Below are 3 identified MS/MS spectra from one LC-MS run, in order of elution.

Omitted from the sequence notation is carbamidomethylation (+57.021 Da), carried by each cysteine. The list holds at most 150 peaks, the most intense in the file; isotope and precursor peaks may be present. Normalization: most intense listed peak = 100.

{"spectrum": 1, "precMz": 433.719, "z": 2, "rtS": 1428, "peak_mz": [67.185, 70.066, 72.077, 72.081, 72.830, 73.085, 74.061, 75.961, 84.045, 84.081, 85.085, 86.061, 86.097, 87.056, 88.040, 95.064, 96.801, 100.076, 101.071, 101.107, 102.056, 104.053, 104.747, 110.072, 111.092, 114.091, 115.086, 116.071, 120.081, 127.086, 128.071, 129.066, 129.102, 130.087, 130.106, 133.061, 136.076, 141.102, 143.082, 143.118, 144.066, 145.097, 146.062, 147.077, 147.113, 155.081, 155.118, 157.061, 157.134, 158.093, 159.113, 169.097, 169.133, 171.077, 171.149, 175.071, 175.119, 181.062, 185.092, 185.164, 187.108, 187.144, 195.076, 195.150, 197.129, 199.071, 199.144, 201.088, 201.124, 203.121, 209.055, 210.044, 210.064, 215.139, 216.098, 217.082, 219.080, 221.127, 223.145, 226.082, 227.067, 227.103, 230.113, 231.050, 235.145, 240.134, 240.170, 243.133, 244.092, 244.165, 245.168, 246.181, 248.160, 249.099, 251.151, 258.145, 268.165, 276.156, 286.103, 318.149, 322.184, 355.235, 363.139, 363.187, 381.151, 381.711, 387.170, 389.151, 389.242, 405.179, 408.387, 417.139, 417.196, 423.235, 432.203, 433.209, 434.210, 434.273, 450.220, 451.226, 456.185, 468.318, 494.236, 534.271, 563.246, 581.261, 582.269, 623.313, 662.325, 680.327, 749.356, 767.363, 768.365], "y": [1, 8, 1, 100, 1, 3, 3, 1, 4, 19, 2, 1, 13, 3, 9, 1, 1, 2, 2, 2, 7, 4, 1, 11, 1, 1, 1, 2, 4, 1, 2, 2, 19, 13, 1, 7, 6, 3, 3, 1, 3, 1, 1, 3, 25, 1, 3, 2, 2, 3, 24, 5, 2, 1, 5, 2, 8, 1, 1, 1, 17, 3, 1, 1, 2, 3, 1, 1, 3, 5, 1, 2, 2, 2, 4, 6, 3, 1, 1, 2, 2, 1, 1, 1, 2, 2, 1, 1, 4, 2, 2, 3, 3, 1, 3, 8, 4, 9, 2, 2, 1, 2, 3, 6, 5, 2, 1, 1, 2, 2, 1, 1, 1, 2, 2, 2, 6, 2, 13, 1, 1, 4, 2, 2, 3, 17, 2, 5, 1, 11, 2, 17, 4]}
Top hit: VSVMSSEK (0.99)
Intensity explained: 60%
Source protein: Toxin (C04H5.7, A5Z2V2)
Location: 30-37
Neutral mass: 865.423 Da
Labelled peaks:
72.081: imm(V)
147.113: y1
159.113: a2
129.102: y1-H2O
84.081: imm(K-NH3)
187.108: b2
581.261: y5
767.363: y7
130.087: y1-NH3
450.220: y4
680.327: y6
276.156: y2
258.145: y2-H2O
102.056: imm(E)
363.187: y3
217.082: int(SE)
169.097: b2-H2O
268.165: b3-H2O
104.053: imm(M)
84.045: imm(E-H2O)
768.365: y7 M+1
563.246: y5-H2O
199.071: int(SE-H2O)
147.077: int(SS-CO)
73.085: imm(V) M+1
219.080: int(MS)
85.085: imm(K-NH3) M+1
157.061: int(SS-H2O)
318.149: int(SVM)
749.356: y7-H2O
175.071: int(SS)
582.269: y5 M+1
101.107: imm(K)
405.179: int(SVMS)
662.325: y6-H2O
451.226: y4 M+1
130.106: y1-H2O M+1

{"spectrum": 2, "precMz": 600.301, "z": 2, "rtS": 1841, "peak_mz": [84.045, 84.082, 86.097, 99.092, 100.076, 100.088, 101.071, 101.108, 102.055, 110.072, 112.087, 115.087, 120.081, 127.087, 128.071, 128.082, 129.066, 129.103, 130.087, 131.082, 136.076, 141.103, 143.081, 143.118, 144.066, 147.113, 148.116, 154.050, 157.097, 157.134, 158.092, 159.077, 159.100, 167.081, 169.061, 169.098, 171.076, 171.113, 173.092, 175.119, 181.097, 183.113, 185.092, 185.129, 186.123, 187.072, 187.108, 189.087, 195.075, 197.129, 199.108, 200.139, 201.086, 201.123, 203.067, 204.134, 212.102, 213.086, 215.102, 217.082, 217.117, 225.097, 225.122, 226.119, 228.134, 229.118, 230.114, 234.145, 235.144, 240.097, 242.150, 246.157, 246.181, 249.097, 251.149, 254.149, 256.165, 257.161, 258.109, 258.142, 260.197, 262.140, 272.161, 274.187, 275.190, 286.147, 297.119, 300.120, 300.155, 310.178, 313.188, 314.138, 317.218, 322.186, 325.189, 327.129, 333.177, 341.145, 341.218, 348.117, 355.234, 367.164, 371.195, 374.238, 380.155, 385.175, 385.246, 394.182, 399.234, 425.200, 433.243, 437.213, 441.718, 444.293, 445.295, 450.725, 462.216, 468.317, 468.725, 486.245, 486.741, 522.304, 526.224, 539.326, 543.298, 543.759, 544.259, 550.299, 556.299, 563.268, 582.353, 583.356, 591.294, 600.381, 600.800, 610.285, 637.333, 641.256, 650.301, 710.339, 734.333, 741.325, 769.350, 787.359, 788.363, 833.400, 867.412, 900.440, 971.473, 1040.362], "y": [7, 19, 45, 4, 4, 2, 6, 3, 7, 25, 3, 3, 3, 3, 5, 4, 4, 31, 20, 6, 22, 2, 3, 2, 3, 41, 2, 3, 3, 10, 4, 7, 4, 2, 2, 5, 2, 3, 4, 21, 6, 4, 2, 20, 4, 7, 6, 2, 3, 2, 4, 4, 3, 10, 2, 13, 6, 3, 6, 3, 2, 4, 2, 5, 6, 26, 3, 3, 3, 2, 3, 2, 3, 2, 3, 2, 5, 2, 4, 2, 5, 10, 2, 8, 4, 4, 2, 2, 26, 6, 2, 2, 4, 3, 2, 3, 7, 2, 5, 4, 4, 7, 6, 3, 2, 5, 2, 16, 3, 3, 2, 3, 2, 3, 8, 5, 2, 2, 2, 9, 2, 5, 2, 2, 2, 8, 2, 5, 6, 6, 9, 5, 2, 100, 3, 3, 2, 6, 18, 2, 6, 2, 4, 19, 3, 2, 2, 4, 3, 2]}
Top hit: LDALHSTEADK (0.99)
Intensity explained: 48%
Source protein: Protein CLASP-2 (cls-2, P32744)
Location: 234-244
Neutral mass: 1198.587 Da
Labelled peaks:
86.097: imm(L/I)
147.113: y1
129.103: y1-H2O
300.155: b3
229.118: b2
110.072: imm(H)
185.129: int(AL)
130.087: y1-NH3
787.359: y7
84.082: imm(K-NH3)
650.301: y6
394.182: y7++
157.134: int(AL-CO)
262.140: y2
201.123: a2
486.245: y9++
543.759: y10++
187.072: int(DA)
102.055: imm(E)
84.045: imm(E-H2O)
333.177: y3
159.077: int(DA-CO)
563.268: y5
385.175: y7-H2O++
450.725: y8++
522.304: a5
550.299: b5
769.350: y7-H2O
173.092: int(EA-CO)
225.097: int(HS)
900.440: y8
437.213: int(DALH)
251.149: int(LH)
971.473: y9
788.363: y7 M+1
101.108: imm(K)
322.186: int(ALH)
201.086: int(EA)
441.718: y8-H2O++
591.294: p-H2O++
462.216: y4
171.076: int(ST-H2O)
189.087: int(ST)
148.116: y1 M+1
637.333: b6
272.161: a3
544.259: y10++ M+1
486.741: y9++ M+1

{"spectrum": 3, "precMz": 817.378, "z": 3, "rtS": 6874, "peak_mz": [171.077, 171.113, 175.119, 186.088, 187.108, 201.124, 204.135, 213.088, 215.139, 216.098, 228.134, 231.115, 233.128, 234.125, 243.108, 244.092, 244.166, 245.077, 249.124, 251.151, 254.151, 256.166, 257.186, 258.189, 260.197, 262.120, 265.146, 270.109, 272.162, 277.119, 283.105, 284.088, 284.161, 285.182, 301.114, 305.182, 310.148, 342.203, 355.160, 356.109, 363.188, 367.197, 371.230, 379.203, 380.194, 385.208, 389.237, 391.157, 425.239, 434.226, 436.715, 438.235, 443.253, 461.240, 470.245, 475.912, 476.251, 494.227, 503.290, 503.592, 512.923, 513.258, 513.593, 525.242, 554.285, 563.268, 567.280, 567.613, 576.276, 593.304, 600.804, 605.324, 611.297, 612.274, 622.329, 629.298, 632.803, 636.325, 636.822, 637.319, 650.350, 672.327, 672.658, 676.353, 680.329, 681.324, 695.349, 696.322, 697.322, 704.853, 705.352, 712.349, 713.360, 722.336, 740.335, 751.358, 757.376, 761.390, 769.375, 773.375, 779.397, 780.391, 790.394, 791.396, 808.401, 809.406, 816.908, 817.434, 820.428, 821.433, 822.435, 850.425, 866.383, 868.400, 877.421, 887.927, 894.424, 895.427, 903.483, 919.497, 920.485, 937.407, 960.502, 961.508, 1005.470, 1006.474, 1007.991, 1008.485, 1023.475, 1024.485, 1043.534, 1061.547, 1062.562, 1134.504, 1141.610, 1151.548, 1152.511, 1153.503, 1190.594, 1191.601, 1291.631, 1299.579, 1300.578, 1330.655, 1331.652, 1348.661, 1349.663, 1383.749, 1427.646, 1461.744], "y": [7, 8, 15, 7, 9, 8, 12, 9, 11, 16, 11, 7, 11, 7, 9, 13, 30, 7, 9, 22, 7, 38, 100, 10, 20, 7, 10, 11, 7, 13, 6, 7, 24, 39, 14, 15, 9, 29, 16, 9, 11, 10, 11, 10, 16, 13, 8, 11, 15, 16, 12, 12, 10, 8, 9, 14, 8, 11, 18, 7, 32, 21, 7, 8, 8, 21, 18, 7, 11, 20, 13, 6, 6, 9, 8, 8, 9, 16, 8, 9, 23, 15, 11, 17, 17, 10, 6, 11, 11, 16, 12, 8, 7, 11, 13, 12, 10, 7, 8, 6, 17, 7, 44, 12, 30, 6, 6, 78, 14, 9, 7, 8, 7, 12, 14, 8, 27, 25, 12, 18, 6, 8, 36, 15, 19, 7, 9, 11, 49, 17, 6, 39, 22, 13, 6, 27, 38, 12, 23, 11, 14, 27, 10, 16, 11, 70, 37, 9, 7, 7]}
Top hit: [Acetyl]-AGITAHSQSQQFEEDEFNEIK (0.99)
Intensity explained: 29%
Source protein: Cytochrome c oxidase assembly factor 5 (coa-5, Q9XW18)
Location: 2-22
Neutral mass: 2449.112 Da
Labelled peaks:
1023.475: b10
790.394: b8-H2O
1152.511: y9
256.166: a3
808.401: b8
894.424: y7
1299.579: y10
1151.548: b11
895.427: y7 M+1
284.161: b3
650.350: y5
260.197: y2
593.304: b6
1005.470: b10-H2O
503.290: y4
567.280: b11-H2O++
779.397: y6
1024.485: b10 M+1
680.329: b7
877.421: b9-H2O
385.208: b4
1134.504: b11-NH3
438.235: b5-H2O
791.396: b8-H2O M+1
371.230: y3-H2O
576.276: b11++
367.197: b4-H2O
1300.578: y10 M+1
389.237: y3
1006.474: b10-H2O M+1
272.162: int(GIT)
1427.646: b13
254.151: int(GIT-H2O)
761.390: y6-H2O
171.077: b2
809.406: b8 M+1

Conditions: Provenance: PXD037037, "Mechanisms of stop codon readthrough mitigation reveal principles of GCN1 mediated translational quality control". Species listed for the study: Caenorhabditis elegans and Homo sapiens. The sample was digested using trypsin. Note that the data were acquired on Q Exactive HF with HCD fragmentation.